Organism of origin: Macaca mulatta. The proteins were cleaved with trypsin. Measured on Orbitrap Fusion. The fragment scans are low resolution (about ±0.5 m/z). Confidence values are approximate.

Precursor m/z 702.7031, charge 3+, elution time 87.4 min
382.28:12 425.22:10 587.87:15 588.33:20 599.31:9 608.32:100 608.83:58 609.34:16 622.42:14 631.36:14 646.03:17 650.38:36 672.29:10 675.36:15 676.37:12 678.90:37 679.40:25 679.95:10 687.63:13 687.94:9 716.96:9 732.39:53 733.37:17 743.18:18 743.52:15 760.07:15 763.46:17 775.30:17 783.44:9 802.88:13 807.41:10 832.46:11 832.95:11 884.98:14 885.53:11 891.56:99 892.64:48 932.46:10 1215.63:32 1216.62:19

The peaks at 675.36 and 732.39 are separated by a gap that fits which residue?
Peak-to-peak difference 57.03; matches glycine (G), residue mass 57.02.

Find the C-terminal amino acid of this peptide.
Arginine (R).

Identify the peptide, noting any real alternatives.
[+304.2071]-TMLLQPGESLGSYSYR
Confidence: almost certain

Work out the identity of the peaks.
b(4)++	382.28
y(3)+	425.22
b(8)++	587.87
y(4)+	588.33
y(11)-H2O++	599.31
y(11)++	608.32
a(3)+ or b(9)-H2O++	622.42
b(9)++	631.36
b(3)+	650.38
y(12)++	672.29
y(5)+	675.36
b(10)-H2O++	678.90
b(10)++	687.94
y(6)+	732.39
y(6)+ isotope	733.37
b(12)++	760.07
b(4)+	763.46
b(13)-H2O++	832.46
b(14)++	884.98
b(5)+	891.56
b(5)+ isotope	892.64
y(8)+	932.46
y(11)+	1215.63
y(11)+ isotope	1216.62

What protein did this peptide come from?
Prostaglandin-H2 D-isomerase (EGK_07166, G7NEV6), residues 93 to 108 (not unique: other genes encoding it, 1).

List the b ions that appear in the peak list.
b3, b4, b5, b8, b9, b10, b12 and b14.

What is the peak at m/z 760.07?
m/z 760.07 is identified as b(12)++, representing the first 12 residues (TMLLQPGESLGS), charge 2+.